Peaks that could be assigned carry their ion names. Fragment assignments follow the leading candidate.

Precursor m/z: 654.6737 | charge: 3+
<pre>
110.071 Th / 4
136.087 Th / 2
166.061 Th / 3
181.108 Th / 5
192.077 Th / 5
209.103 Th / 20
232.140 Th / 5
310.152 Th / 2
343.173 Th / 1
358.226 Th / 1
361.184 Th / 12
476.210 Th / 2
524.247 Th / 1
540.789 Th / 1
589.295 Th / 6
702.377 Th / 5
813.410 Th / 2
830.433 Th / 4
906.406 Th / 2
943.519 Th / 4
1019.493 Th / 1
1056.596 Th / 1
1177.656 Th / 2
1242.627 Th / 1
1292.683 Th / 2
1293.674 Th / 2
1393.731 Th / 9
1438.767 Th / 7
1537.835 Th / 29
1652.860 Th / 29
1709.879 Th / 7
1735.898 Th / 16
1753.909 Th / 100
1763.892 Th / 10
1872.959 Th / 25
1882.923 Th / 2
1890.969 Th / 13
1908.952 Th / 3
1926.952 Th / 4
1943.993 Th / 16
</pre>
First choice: unassigned
Precursor neutral mass: 1960.999 Da

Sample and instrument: Species of origin: Staphylococcus aureus. Digestion protease: trypsin. The spectra were recorded on Orbitrap Fusion Lumos.